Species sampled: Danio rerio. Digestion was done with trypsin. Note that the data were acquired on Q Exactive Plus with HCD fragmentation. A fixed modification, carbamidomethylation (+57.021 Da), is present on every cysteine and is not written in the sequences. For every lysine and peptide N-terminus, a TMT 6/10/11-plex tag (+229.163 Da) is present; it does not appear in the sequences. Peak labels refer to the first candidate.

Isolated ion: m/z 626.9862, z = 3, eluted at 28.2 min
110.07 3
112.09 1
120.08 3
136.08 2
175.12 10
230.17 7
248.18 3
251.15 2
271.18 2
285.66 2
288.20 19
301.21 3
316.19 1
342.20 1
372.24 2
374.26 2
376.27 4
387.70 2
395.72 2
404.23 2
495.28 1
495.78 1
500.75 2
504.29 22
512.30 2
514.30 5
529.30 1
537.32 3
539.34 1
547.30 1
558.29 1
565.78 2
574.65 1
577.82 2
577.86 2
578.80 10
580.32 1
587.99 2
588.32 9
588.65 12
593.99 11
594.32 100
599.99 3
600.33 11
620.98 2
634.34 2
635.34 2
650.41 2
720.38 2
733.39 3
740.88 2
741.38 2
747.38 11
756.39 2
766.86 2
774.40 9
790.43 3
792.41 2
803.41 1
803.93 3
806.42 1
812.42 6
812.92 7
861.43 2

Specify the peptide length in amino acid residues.
14 residues long.

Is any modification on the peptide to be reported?
Yes, it is modified: phosphorylation on S4.

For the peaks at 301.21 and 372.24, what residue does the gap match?
Observed difference: 71.03. Matching residue: alanine (A). Residue mass: 71.04.

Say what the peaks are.
175.12 [y1+] | 288.20 [y2+] | 514.30 [y4+] | 404.23 [y6++] | 504.29 [y8++] | 635.34 [y10++] | 301.21 [b1+] | 372.24 [b2+] | 271.18 [y2-NH3+] | 790.43 [y6-NH3+] | 395.72 [y6-NH3++] | 495.28 [y8-H2O++] | 495.78 [y8-NH3++] | 740.88 [y13-H3PO4++] | 512.30 [b4-H3PO4+] | 774.40 [b6-H3PO4+] | 861.43 [b7-H3PO4+] | 634.34 [b10-H3PO4++] | 747.38 [b12-H3PO4++] | 803.93 [b13-H3PO4++] | 594.32 [prec-H3PO4+++] | 620.98 [prec-H2O+++] | 251.15 [internal-LH] | 110.07 [imm. H] | 112.09 [imm. R-NH3] | 120.08 [imm. F] | 230.17 [cleaved tag] | 741.38 [y13-H3PO4++ 13C]

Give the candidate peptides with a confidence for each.
AAAS(ph)FDSLHRPELR - 98%